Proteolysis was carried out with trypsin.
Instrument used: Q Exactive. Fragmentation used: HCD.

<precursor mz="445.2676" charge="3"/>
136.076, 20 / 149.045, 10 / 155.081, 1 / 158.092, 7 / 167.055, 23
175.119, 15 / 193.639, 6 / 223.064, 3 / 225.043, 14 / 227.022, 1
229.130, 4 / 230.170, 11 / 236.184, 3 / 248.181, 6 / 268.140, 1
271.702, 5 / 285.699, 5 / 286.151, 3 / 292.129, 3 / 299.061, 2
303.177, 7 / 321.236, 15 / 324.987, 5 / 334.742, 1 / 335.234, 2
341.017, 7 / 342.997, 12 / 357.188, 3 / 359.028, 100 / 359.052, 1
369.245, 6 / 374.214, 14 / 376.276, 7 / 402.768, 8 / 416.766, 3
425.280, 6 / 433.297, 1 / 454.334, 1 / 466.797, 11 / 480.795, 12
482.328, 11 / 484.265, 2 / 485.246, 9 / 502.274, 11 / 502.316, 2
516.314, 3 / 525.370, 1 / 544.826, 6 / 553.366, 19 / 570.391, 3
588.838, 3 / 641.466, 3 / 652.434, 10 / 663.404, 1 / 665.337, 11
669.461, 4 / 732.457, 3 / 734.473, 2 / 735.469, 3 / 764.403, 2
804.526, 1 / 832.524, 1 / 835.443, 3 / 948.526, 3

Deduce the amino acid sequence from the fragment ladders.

Precursor (3+) at m/z 445.2676: neutral mass 1332.781 Da.

y fragments, read from the C-terminus, starting with one water and one proton (19.018):
y1 175.119: +156.101 = R
y? 303.177: +128.058 = a gap (could be Q, or A + G, in either order)
y? 374.214: +71.037 = A
y? 502.274: +128.060 = Q
y? 665.337: +163.063 = Y
y? 764.403: +99.066 = V
y? 835.443: +71.040 = A
y? 948.526: +113.083 = L/I
MH+ minus the last y ion: 385.26 = R with the terminal +229.16

We read the b series from the N-terminus, starting from a proton (1.007):
b? 570.391: +569.384 = a gap, not read here
b? 669.461: +99.070 = V
b? 832.524: +163.063 = Y

Sequence with mass gaps: (tmt)-RLAVYQA(128.058 Da)R. Leu and Ile weigh the same, so both are written L.

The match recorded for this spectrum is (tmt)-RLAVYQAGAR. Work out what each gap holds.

128.058 Da is GA, whose residues add up to 128.059.
Peptide mass: 1332.783 Da (calculated).

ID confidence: 99%
Peaks accounted for:
immonium Y	136.076
y1-NH3	158.092
y1	175.119
b1++	193.639
y2-NH3	229.130
cleaved tag	230.170
b3++	285.699
y3-NH3	286.151
YQ internal	292.129
y3	303.177
b4++	335.234
y4-NH3	357.188
y4	374.214
b5++	416.766
b6++	480.795
b2-NH3	482.328
y5-NH3	485.246
y5	502.274
b7++	516.314
b8++	544.826
b3-NH3	553.366
b3	570.391
a4	641.466
b4-NH3	652.434
y6	665.337
b4	669.461
y7	764.403
a5	804.526
b5	832.524
y8	835.443
y9	948.526